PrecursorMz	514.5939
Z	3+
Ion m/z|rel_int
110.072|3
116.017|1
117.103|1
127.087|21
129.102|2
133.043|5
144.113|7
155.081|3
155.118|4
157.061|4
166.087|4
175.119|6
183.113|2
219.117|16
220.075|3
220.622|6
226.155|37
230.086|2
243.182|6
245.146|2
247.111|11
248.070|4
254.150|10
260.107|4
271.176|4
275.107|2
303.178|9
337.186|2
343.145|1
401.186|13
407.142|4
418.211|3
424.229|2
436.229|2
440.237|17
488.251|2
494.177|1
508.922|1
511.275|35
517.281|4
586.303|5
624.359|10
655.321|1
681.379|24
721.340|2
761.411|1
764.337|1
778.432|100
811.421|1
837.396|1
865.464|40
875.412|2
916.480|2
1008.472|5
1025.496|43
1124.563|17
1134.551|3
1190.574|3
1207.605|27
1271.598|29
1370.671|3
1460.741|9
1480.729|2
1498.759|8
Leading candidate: K(+43.01)VM(+15.99)VC(+57.02)SPGLAHQR
Reliability: tentative
Close rivals: (+43.01)-KVM(+15.99)VC(+57.02)SPGLAHQR (doubtful)
Protein: Arginine deiminase (arcA, P13981); Organism: Pseudomonas aeruginosa; Observed mass: 1540.760 Da
Fragment assignments for the first candidate: 110.072 [immonium H], 127.087 [b2-H2O++], 133.043 [immonium C(cam)], 144.113 [a1], 155.081 [int. PG], 175.119 [y1], 219.117 [int. VM(+15.99)-CO], 220.075 [int. C(+57.02)S-CO], 220.622 [y3++], 243.182 [a2], 247.111 [int. VM(+15.99)], 248.070 [int. C(+57.02)S], 254.150 [b2-NH3], 260.107 [int. VC(+57.02)], 271.176 [b2], 303.178 [y2], 401.186 [b3-NH3], 407.142 [int. M(+15.99)VC(+57.02)], 418.211 [b3], 424.229 [y8-H2O++], 440.237 [y3], 494.177 [int. M(+15.99)VC(+57.02)S], 508.922 [precursor-NH3+++], 511.275 [y4], 517.281 [b4], 624.359 [y5], 681.379 [y6], 761.411 [y7-NH3], 764.337 [b6], 778.432 [y7], 865.464 [y8], 1008.472 [y9-NH3], 1025.496 [y9], 1124.563 [y10], 1207.605 [y11-CH4SO], 1271.598 [y11], 1370.671 [y12]

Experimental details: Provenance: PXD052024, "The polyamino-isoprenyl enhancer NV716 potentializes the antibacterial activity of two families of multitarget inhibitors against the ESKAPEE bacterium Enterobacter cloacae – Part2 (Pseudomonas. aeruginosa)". Sample organism: Pseudomonas aeruginosa BWHPSA046. Sample conditions: strain: PAO1; material: total cell lysate; extract: streptavidin enrichment of desthiobiotin-clicked proteins. The digest was prepared with trypsin. Measurements were performed with Q Exactive Plus as the instrument. These are deconvoluted peaks, so an ion of higher charge, the precursor included, can appear at its 1+ m/z.